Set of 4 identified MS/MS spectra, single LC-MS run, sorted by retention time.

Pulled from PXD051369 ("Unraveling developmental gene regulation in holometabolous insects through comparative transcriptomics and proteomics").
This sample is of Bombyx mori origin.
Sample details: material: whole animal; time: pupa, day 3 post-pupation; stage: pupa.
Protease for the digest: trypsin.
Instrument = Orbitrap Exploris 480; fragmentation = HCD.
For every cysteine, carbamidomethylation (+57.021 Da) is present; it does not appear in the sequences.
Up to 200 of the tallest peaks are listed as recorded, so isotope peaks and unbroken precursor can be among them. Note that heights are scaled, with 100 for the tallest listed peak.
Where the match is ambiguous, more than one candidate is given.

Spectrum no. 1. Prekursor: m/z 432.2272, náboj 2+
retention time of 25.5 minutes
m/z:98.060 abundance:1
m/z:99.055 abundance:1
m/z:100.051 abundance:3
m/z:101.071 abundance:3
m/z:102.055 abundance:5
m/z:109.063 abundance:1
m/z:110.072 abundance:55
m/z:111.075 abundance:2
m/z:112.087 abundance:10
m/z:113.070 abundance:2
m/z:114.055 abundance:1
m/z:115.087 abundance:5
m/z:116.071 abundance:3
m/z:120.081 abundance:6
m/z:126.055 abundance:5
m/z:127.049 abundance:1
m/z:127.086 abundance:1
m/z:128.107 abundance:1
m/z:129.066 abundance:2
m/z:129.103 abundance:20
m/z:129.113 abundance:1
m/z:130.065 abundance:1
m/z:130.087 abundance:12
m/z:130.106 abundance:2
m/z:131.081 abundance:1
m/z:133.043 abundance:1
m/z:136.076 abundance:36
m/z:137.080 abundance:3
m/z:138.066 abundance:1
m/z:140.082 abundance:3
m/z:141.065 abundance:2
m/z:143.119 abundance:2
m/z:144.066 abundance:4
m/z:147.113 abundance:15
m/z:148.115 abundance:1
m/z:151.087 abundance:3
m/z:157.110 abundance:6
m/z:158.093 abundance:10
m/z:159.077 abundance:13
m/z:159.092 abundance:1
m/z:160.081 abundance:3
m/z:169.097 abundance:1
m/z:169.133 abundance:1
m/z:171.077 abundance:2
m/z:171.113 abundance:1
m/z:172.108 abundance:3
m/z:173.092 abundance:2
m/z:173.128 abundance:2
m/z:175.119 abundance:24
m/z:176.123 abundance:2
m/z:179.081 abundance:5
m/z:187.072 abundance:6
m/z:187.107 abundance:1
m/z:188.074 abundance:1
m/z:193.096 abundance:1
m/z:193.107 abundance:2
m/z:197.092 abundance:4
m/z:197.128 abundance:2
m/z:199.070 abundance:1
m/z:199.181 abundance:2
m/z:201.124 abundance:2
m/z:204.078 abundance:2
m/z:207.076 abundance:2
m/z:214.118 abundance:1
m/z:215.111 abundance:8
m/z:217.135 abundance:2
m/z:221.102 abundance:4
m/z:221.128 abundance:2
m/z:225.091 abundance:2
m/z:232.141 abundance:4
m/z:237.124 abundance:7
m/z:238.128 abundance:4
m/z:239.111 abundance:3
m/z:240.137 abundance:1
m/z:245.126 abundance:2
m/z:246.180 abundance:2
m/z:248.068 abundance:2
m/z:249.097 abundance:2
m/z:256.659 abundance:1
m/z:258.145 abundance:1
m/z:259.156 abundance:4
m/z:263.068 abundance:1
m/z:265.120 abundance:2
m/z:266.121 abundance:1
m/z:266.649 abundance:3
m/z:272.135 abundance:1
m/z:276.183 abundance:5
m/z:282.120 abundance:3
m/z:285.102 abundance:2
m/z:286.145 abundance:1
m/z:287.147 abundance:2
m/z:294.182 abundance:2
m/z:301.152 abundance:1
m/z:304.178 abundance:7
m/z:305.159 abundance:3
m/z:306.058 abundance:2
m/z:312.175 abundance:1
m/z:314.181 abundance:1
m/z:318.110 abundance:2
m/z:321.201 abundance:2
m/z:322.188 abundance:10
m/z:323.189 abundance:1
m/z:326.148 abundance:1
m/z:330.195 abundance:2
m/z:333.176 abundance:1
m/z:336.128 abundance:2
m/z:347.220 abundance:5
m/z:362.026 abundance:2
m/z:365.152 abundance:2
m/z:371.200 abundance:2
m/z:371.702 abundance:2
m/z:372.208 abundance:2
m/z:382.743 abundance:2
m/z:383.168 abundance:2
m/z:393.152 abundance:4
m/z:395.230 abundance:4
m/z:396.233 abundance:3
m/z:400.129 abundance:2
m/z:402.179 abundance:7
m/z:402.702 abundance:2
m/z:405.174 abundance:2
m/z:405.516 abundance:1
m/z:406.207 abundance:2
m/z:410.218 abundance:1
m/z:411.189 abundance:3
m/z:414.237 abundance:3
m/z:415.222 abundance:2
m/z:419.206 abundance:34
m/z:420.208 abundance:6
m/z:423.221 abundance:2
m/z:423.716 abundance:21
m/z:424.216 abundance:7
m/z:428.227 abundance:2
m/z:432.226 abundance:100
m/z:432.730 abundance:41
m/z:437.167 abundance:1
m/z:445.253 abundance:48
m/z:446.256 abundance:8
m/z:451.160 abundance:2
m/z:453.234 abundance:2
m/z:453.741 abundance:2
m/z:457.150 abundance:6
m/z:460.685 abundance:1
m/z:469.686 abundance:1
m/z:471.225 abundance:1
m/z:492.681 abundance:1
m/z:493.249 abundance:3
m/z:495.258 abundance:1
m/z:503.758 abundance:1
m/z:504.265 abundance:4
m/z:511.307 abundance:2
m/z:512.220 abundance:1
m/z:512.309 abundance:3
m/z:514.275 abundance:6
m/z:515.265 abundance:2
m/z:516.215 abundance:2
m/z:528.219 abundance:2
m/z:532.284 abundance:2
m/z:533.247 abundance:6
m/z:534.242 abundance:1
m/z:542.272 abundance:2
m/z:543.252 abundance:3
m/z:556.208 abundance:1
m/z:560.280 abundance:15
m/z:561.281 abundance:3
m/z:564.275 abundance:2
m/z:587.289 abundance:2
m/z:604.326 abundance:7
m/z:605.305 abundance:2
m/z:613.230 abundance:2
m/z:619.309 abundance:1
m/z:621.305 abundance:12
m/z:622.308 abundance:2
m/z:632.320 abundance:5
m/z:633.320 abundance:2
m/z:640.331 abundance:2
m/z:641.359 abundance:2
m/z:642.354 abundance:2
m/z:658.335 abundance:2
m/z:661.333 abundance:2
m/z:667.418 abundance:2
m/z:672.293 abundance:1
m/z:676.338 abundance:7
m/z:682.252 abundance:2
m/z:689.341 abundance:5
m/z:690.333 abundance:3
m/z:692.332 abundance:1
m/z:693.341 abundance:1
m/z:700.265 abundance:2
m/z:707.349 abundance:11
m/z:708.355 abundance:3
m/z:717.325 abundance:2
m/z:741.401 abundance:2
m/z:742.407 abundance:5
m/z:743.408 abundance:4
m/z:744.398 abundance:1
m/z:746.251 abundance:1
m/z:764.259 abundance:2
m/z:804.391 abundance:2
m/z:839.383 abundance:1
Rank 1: RFN(+0.98)GGVGR
Match confidence: firm
Interpreted peaks: 112.09 (Imm-R-NH3) | 120.08 (Imm-F) | 129.11 (a1) | 157.11 (y1-H2O) | 158.09 (y1-NH3) | 175.12 (y1) | 176.12 (y1 isotope) | 214.12 (int GGV) | 215.11 (y2-NH3) | 232.14 (y2) | 276.18 (a2) | 287.15 (b2-NH3) | 304.18 (b2) | 314.18 (y3-NH3) | 371.20 (y4-NH3) | 402.18 (b3-NH3) | 419.21 (b3) | 420.21 (b3 isotope) | 423.22 (parent-H2O²⁺) | 423.72 (parent-NH3²⁺) | 424.22 (parent-NH3²⁺ isotope) | 428.23 (y5-NH3) | 432.23 (parent²⁺) | 432.73 (parent²⁺ isotope) | 445.25 (y5) | 446.26 (y5 isotope) | 533.25 (b5) | 543.25 (y6-NH3) | 560.28 (y6) | 561.28 (y6 isotope) | 604.33 (a6) | 632.32 (b6) | 633.32 (b6 isotope) | 689.34 (b7) | 707.35 (y7) | 708.36 (y7 isotope)

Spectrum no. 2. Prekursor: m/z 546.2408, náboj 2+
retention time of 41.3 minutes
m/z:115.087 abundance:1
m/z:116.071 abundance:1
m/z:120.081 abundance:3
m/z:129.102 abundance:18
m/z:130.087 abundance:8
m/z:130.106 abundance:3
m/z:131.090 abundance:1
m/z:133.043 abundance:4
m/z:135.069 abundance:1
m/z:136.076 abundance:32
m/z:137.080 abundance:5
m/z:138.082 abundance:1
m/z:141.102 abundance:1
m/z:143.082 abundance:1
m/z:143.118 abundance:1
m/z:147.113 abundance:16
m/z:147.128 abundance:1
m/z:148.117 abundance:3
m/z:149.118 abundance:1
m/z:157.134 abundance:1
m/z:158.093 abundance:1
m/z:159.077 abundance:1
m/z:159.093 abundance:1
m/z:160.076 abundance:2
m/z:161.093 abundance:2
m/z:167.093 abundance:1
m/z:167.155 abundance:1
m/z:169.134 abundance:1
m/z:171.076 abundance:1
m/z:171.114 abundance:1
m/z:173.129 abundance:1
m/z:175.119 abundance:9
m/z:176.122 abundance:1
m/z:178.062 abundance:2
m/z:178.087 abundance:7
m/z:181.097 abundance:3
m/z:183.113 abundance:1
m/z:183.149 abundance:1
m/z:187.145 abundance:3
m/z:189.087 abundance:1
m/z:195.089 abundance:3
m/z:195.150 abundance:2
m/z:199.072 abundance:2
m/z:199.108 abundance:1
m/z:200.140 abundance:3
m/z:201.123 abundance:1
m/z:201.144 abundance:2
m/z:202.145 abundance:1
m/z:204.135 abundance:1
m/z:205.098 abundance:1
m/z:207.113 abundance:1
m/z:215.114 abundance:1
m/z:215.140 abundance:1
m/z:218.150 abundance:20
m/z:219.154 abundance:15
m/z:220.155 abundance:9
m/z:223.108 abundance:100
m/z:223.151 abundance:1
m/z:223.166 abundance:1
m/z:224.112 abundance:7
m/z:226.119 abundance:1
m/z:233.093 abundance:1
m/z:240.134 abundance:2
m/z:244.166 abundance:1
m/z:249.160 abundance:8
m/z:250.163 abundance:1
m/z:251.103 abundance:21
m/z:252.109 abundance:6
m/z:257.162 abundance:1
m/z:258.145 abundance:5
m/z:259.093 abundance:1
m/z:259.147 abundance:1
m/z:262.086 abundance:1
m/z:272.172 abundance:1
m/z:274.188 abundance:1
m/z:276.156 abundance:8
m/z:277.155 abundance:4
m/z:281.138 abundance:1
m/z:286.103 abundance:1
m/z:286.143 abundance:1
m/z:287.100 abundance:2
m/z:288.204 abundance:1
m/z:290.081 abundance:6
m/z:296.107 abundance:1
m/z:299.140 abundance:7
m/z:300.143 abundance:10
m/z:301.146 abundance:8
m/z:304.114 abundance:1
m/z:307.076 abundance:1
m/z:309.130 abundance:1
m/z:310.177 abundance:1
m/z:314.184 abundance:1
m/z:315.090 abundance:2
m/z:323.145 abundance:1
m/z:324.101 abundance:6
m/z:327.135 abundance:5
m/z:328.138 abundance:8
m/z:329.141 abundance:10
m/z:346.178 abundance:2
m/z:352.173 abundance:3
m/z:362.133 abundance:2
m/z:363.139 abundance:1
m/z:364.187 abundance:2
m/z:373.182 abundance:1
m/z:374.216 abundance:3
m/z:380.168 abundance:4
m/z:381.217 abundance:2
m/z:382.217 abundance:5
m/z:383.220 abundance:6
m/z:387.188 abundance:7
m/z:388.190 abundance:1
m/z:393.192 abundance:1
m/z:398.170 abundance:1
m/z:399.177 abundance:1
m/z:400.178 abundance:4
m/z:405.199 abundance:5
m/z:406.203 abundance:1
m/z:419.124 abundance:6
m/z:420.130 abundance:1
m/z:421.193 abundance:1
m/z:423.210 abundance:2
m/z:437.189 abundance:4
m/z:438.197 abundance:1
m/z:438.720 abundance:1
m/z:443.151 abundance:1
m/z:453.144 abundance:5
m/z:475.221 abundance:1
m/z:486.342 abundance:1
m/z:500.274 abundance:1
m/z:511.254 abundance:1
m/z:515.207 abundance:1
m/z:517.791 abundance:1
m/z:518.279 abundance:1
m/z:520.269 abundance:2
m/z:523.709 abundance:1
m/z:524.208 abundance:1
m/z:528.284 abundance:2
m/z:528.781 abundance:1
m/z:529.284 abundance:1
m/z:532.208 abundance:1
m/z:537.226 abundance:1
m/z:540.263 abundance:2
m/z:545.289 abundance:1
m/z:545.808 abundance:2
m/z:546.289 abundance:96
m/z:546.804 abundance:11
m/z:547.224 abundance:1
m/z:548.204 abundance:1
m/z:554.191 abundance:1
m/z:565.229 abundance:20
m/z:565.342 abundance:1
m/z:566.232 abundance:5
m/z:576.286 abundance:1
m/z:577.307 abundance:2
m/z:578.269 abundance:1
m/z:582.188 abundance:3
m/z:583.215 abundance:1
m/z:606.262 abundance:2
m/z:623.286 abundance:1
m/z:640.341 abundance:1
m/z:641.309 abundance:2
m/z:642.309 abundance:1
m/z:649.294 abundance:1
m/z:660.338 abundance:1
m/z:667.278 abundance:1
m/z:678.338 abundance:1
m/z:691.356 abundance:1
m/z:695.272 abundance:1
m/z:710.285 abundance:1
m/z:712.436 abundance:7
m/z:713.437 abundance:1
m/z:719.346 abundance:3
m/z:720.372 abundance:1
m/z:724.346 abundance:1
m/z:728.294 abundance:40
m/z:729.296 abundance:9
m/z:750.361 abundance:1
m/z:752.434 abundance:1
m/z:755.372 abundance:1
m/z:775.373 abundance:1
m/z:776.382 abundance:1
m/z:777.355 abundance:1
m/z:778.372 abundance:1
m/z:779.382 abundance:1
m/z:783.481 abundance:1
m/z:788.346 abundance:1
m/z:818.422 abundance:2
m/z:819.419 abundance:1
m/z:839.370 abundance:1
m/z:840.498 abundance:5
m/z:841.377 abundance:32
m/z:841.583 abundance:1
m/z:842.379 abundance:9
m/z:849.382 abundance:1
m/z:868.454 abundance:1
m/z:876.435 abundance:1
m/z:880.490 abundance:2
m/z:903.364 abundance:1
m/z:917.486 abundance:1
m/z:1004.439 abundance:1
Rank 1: SYIYCEEK
Match confidence: firm
Interpreted peaks: 129.10 (y1-H2O) | 130.09 (y1-NH3) | 130.11 (y1-H2O isotope) | 131.09 (y1-NH3 isotope) | 133.04 (Imm-C(cam)) | 136.08 (Imm-Y) | 137.08 (Imm-Y isotope) | 138.08 (Imm-Y 2nd isotope) | 147.11 (y1) | 148.12 (y1 isotope) | 223.11 (a2) | 224.11 (a2 isotope) | 233.09 (b2-H2O) | 249.16 (int YI-CO) | 250.16 (int YI-CO isotope) | 251.10 (b2) | 252.11 (b2 isotope) | 258.15 (y2-H2O) | 259.09 (int EE) | 259.15 (y2-H2O isotope) | 262.09 (int CE-CO) | 276.16 (y2) | 277.16 (int YI) | 290.08 (int CE) | 296.11 (int YC-CO) | 324.10 (int YC) | 346.18 (b3-H2O) | 364.19 (b3) | 387.19 (y3-H2O) | 388.19 (y3-H2O isotope) | 405.20 (y3) | 406.20 (y3 isotope) | 419.12 (int CEE) | 420.13 (int CEE isotope) | 421.19 (y6²⁺) | 437.19 (int IYC) | 438.20 (int IYC isotope) | 453.14 (int YCE) | 548.20 (y4-NH3) | 565.23 (y4) | 566.23 (int IYCE) | 582.19 (int YCEE) | 710.29 (y5-H2O) | 728.29 (y5) | 729.30 (y5 isotope) | 841.38 (y6) | 842.38 (y6 isotope) | 1004.44 (y7)

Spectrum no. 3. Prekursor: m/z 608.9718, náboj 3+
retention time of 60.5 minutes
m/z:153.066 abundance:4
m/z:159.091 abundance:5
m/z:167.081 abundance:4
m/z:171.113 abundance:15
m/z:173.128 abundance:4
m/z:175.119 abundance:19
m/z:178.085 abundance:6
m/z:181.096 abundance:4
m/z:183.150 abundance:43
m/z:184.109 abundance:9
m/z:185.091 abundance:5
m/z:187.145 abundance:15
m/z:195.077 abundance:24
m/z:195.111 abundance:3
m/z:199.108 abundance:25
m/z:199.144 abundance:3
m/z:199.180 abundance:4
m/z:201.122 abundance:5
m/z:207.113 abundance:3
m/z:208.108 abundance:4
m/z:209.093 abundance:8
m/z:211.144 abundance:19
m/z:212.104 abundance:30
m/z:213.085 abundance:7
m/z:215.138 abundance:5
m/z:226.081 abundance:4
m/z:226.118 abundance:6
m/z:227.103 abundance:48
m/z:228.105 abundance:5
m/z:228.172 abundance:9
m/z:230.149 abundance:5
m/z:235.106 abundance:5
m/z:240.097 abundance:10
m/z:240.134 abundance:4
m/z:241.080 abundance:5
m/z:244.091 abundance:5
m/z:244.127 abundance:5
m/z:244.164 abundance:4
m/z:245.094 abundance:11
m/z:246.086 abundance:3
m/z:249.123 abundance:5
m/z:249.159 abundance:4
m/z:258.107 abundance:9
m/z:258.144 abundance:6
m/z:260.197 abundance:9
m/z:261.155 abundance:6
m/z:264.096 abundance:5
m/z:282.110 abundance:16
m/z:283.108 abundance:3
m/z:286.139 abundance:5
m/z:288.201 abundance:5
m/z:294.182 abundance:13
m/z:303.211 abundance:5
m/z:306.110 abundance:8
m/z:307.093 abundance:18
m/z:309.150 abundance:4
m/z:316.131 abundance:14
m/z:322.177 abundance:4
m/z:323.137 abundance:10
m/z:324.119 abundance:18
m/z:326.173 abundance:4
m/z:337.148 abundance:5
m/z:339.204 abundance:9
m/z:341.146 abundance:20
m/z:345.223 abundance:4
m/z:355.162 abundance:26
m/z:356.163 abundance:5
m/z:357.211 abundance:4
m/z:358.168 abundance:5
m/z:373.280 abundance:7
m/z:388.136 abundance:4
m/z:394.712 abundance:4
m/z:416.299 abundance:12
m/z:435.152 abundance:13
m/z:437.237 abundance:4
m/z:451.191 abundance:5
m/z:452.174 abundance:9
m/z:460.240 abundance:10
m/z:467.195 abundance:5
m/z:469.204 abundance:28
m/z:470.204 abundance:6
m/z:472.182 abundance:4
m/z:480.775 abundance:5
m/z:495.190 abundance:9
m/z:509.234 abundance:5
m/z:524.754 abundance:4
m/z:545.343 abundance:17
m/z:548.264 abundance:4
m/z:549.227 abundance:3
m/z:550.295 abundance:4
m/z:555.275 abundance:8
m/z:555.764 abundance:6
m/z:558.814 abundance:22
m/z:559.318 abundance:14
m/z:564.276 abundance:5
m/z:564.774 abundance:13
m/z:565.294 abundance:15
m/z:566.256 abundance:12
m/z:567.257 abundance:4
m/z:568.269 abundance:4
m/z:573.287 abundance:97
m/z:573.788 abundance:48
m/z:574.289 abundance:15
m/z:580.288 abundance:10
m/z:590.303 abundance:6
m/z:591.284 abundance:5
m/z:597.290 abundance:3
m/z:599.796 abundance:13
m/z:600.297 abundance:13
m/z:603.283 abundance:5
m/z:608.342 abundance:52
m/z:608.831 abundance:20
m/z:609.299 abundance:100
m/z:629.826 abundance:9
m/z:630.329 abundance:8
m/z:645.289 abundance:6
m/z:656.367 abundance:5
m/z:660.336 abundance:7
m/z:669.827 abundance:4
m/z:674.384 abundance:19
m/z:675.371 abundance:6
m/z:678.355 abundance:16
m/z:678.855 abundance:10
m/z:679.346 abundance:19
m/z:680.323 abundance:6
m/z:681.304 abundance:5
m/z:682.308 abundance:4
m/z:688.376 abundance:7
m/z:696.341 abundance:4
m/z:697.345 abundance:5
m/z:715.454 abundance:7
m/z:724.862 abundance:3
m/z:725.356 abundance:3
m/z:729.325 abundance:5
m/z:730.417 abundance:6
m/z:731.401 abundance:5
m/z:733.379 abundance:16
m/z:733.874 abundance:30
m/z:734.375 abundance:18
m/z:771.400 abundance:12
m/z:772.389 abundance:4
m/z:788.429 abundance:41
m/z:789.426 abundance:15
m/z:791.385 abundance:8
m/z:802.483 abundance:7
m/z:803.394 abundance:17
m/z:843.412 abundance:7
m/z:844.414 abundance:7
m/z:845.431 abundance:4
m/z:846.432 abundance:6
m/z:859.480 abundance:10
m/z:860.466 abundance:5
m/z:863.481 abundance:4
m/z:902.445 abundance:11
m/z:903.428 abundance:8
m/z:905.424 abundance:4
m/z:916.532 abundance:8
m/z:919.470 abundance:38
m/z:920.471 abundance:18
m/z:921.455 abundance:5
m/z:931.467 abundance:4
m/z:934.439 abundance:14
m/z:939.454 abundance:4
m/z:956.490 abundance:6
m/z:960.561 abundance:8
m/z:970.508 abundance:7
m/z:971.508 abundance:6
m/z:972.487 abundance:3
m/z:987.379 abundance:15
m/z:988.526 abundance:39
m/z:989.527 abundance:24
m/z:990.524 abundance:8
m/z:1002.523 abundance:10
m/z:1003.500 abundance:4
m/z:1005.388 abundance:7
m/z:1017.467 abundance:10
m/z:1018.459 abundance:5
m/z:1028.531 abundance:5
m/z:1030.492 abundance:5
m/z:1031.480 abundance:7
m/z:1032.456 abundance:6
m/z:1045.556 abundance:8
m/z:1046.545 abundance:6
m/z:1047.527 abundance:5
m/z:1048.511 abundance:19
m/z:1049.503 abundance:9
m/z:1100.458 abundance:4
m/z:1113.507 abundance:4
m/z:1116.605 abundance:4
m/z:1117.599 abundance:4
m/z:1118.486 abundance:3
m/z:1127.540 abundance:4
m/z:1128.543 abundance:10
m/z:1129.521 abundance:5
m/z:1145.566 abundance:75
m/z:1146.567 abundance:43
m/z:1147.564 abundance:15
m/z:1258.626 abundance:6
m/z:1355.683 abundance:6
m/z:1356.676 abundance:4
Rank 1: NPEQPLPEMNEELRK at M+1
Match confidence: firm
Interpreted peaks: 183.15 (int PL-CO) | 184.11 (a2) | 195.08 (b2-NH3) | 199.11 (int PE-CO) | 209.09 (int PE-H2O) | 211.14 (int PL) | 212.10 (b2) | 226.12 (int QP) | 227.10 (int PE) | 228.11 (int PE isotope) | 303.21 (y2) | 323.14 (b3-H2O) | 324.12 (b3-NH3) | 339.20 (int QPL) | 341.15 (b3) | 355.16 (int PEQ) | 356.16 (int PEQ isotope) | 416.30 (y3) | 451.19 (b4-H2O) | 452.17 (b4-NH3) | 460.24 (y7²⁺) | 469.20 (b4) | 470.20 (b4 isotope) | 524.75 (y8²⁺) | 545.34 (y4) | 549.23 (b5-NH3) | 564.28 (y9-H2O²⁺) | 564.77 (y9-NH3²⁺) | 566.26 (b5) | 567.26 (b5 isotope) | 573.29 (y9²⁺) | 573.79 (y9²⁺ isotope) | 574.29 (y9²⁺ 2nd isotope) | 629.83 (y10²⁺) | 630.33 (y10²⁺ isotope) | 656.37 (y5-H2O) | 674.38 (y5) | 678.36 (y11²⁺) | 678.86 (y11²⁺ isotope) | 679.35 (b6) | 733.38 (y12-H2O²⁺) | 733.87 (y12-NH3²⁺) | 734.38 (y12-NH3²⁺ isotope) | 771.40 (y6-NH3) | 788.43 (y6) | 789.43 (y6 isotope) | 846.43 (y14-H2O²⁺) | 902.45 (y7-NH3) | 919.47 (y7) | 920.47 (y7 isotope) | 1030.49 (y8-H2O) | 1031.48 (y8-NH3) | 1048.51 (y8) | 1128.54 (y9-NH3) | 1145.57 (y9) | 1146.57 (y9 isotope) | 1147.56 (y9 2nd isotope)

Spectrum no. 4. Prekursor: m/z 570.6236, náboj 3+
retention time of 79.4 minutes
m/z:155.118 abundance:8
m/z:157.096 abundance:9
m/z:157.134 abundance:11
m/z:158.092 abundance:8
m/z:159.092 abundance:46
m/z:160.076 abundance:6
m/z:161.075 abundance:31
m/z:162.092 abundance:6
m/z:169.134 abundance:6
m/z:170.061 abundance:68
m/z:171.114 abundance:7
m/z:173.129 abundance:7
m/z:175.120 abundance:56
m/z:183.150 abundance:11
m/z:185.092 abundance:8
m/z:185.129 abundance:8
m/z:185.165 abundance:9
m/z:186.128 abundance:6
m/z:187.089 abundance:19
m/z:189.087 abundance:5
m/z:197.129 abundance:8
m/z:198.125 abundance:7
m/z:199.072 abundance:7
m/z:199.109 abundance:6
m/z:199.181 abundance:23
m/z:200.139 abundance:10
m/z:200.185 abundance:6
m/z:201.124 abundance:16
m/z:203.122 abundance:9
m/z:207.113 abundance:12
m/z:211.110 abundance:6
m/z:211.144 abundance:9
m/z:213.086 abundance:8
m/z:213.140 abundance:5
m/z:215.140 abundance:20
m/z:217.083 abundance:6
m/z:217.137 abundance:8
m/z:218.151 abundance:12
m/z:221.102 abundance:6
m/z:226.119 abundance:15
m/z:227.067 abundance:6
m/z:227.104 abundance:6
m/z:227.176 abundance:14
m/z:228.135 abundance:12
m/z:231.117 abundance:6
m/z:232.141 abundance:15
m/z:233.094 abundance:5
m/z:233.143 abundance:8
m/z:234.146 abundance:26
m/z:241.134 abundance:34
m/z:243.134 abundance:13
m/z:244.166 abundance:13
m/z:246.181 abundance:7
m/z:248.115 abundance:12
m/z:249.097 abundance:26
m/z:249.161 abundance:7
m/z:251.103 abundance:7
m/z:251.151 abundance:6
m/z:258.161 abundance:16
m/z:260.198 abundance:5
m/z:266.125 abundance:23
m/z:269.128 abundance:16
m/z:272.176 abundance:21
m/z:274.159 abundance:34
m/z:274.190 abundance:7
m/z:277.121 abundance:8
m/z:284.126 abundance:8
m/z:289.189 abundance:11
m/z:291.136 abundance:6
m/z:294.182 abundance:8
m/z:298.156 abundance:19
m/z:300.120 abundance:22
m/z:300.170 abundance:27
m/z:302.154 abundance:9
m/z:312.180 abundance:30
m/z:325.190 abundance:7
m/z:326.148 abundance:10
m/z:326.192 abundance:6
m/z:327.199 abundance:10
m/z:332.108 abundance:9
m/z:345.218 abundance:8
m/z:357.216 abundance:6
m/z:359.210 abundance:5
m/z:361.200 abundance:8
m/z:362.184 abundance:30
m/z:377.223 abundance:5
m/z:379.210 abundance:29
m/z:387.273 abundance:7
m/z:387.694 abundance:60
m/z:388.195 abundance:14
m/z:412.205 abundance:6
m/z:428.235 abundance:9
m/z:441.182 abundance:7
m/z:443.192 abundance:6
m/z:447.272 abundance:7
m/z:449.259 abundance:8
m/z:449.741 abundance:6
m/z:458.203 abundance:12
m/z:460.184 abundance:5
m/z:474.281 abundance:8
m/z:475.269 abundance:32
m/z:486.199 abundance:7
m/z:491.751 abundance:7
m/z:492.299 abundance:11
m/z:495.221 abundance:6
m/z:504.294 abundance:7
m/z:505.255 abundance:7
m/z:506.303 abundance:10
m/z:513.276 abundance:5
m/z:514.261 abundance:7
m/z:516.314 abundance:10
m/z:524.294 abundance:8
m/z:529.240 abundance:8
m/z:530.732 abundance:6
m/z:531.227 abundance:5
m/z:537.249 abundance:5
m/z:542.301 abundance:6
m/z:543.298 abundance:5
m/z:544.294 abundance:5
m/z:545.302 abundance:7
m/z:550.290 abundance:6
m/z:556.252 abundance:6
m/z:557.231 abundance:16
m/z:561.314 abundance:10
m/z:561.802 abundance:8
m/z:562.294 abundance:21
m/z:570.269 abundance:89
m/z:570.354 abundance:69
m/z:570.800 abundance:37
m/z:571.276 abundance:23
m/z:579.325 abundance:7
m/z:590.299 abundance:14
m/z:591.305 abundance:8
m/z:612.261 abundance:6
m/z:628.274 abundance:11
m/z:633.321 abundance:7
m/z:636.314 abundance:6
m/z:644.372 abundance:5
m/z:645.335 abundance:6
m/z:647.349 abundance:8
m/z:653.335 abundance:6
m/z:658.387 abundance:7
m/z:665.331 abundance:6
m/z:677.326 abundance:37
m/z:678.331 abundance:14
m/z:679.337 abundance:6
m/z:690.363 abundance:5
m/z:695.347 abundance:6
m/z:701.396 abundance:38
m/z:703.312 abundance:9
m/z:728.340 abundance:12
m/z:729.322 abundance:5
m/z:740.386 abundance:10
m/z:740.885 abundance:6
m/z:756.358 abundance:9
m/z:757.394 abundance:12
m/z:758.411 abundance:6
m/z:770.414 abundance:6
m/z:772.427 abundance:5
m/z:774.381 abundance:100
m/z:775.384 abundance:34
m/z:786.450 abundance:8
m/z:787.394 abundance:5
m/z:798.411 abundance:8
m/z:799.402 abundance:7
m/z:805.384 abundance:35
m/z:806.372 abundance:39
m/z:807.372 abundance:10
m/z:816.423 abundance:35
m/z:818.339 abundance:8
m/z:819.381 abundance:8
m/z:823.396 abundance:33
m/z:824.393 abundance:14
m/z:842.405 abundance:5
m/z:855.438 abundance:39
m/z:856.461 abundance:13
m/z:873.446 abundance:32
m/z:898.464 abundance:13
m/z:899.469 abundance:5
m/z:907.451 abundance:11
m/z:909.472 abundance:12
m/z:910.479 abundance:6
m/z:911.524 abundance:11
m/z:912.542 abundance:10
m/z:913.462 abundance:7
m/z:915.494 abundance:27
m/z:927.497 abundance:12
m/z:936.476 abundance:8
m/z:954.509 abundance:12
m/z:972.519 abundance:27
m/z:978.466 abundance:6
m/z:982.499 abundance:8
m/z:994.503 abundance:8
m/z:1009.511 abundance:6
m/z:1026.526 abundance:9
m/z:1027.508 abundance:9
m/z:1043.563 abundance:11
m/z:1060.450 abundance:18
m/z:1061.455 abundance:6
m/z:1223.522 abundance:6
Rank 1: QHLLSEDLPSDWAAK
Match confidence: firm
Interpreted peaks: 159.09 (Imm-W) | 200.14 (y2-H2O) | 201.12 (y2-NH3) | 218.15 (y2) | 248.12 (b2-H2O) | 249.10 (b2-NH3) | 266.13 (b2) | 289.19 (y3) | 300.12 (int PSD) | 332.11 (int SED) | 361.20 (b3-H2O) | 362.18 (b3-NH3) | 379.21 (b3) | 387.69 (y7²⁺) | 388.20 (y7²⁺ isotope) | 412.21 (b7²⁺) | 460.18 (int SDWA) | 474.28 (b4-H2O) | 475.27 (y4) | 486.20 (int PSDW) | 492.30 (b4) | 561.31 (b5-H2O) | 562.29 (b5-NH3) | 579.33 (b5) | 590.30 (y5) | 591.31 (y5 isotope) | 628.27 (int PSDWAA) | 677.33 (y6) | 678.33 (y6 isotope) | 679.34 (y6 2nd isotope) | 690.36 (b6-H2O) | 774.38 (y7) | 775.38 (y7 isotope) | 805.38 (b7-H2O) | 806.37 (b7-NH3) | 807.37 (b7-NH3 isotope) | 823.40 (b7) | 824.39 (b7 isotope) | 936.48 (b8)